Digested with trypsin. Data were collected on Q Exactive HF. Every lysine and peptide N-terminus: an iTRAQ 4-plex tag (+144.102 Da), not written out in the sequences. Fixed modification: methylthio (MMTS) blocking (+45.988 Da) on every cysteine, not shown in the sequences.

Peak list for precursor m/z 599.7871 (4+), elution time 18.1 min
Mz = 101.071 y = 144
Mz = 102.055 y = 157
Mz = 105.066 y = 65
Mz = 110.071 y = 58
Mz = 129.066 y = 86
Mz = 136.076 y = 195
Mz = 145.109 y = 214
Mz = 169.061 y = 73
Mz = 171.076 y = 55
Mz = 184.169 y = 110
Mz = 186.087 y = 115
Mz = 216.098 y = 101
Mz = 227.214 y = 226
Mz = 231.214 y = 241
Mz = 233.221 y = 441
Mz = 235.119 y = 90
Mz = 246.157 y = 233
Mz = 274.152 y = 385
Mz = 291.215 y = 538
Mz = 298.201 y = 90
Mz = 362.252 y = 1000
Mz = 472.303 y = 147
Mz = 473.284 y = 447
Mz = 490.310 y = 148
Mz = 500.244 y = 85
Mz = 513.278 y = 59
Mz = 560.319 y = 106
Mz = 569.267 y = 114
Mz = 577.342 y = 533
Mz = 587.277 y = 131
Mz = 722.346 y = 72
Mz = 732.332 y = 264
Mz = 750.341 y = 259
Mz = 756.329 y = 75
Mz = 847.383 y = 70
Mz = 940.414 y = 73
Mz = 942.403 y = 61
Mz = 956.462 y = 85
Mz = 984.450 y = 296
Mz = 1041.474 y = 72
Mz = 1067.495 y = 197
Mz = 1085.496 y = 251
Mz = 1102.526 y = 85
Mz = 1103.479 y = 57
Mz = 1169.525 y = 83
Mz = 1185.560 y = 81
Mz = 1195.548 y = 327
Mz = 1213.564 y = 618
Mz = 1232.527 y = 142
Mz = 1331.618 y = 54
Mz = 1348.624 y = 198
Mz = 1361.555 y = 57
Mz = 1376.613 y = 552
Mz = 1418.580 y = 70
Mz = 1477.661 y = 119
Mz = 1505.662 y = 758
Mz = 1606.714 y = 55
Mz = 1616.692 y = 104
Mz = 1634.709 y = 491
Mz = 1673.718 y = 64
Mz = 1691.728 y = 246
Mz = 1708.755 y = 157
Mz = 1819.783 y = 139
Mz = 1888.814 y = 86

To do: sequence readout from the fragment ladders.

A precursor at m/z 599.7871 with charge 4+ means a neutral mass of 2395.119 Da.

y series from the C-terminal end, starting value H2O + H+ (19.018):
y1 291.215: +272.197 = K(+144.10)
y2 362.252: +71.037 = A
y3 490.310: +128.058 = Q
y4 577.342: +87.032 = S
The last y ion falls 1818.78 short of MH+, which corresponds to residues left unassigned

b fragments, read from the N-terminus, starting with one proton (1.007):
b1 274.152: +273.145 = E with the terminal +144.10
b3 500.244: +226.092 = a gap that could be E + P
b4 587.277: +87.033 = S
b5 750.341: +163.064 = Y
b6 847.383: +97.042 = P
b7 984.450: +137.067 = H
b8 1085.496: +101.046 = T
b9 1213.564: +128.068 = Q
b10 1376.613: +163.049 = Y
b11 1505.662: +129.049 = E
b12 1634.709: +129.047 = E
b13 1691.728: +57.019 = G
b14 1819.783: +128.055 = Q

The steps fix E[226.092]SYPHTQYEEGQSQAK, where a mass stands for residues that they leave open.

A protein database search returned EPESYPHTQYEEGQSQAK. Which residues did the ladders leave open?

Gap 226.092 -> PE (226.095)
The peptide's calculated mass is 2395.117 Da.

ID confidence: 99%
Fragment annotation: 101.071 (imm(Q)), 102.055 (imm(E)), 110.071 (imm(H)), 136.076 (imm(Y)), 145.109 (intact tag), 186.087 (internal GQ), 216.098 (internal QS), 235.119 (internal PH), 246.157 (a1), 274.152 (b1), 291.215 (y1), 362.252 (y2), 473.284 (y3-NH3), 490.310 (y3), 500.244 (b3), 560.319 (y4-NH3), 569.267 (b4-H2O), 577.342 (y4), 587.277 (b4), 722.346 (a5), 732.332 (b5-H2O), 750.341 (b5), 756.329 (internal PHTQYE), 847.383 (b6), 956.462 (a7), 984.450 (b7), 1067.495 (b8-H2O), 1085.496 (b8), 1185.560 (a9), 1195.548 (b9-H2O), 1213.564 (b9), 1348.624 (a10), 1376.613 (b10), 1477.661 (a11), 1505.662 (b11), 1606.714 (a12), 1616.692 (b12-H2O), 1634.709 (b12), 1673.718 (b13-H2O), 1691.728 (b13), 1819.783 (b14), 1888.814 (b15-H2O)